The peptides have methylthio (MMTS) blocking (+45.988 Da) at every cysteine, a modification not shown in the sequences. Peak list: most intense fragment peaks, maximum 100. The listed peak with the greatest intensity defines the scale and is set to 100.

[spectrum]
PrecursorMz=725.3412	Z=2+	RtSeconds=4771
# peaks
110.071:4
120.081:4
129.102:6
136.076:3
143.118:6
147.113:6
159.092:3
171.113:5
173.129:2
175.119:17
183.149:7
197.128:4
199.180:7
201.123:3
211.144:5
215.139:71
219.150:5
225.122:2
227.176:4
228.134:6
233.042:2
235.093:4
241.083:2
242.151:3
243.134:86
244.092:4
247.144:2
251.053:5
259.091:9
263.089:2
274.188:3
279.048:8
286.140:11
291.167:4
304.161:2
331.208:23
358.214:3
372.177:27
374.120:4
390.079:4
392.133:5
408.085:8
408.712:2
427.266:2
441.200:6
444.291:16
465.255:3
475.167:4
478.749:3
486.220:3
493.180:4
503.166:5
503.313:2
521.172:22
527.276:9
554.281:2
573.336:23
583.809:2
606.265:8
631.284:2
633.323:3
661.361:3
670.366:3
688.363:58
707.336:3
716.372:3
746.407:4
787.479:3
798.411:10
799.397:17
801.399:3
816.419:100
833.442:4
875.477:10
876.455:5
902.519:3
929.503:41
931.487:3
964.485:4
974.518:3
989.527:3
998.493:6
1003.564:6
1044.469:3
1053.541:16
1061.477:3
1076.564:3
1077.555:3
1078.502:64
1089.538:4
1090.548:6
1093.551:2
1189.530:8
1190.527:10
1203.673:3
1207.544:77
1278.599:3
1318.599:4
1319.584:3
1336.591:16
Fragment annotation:
175.119	y(1)
215.139	a(2)
225.122	b(2)-H2O
235.093	int CI-CO
241.083	int EE-H2O
242.151	int IQ
243.134	b(2)
244.092	int QD
251.053	int EC-CO
259.091	int EE
263.089	int CI
274.188	y(2)
279.048	int EC
331.208	y(3)
372.177	b(3)
374.120	int ECI-H2O
392.133	int ECI
408.712	y(7)^2
427.266	y(4)-NH3
444.291	y(4)
465.255	y(8)^2
486.220	int IQDE
493.180	a(4)
503.166	b(4)-H2O
521.172	b(4)
573.336	y(5)
688.363	y(6)
798.411	y(7)-H2O
799.397	y(7)-NH3
816.419	y(7)
929.503	y(8)
1061.477	y(9)-NH3
1078.502	y(9)
1189.530	y(10)-H2O
1190.527	y(10)-NH3
1207.544	y(10)
1336.591	y(11)
Match: LEECIQDELGVR
Assignment confidence: near certain
Modified residues: only the fixed ones
Intensity explained: 73%
Cleavages seen: 11 of 11
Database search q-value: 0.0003
Source protein: Regulator of microtubule dynamics protein 2 (Rmdn2, Q498D5)
Location: 103-114
Taxon: Rattus norvegicus
Neutral mass: 1448.668 Da
Residues the ladder does not order: none
Looks chimeric with: VAGMDVELTVEER [z=2] - b(2) 171.113, b(3) 228.134, y(2) 304.161, y(5) 633.323, y(6) 746.407, y(8) 974.518, y(9) 1089.538

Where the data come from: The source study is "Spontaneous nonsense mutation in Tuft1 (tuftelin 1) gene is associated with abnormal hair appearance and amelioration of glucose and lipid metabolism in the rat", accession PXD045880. Derived from Rattus norvegicus. Conditions of this sample: strain: BXH6 recombinant inbred; material: liver; genotype: Tuft1 nonsense mutant. The proteins had been digested by trypsin. Instrument: Orbitrap Exploris 480, HCD.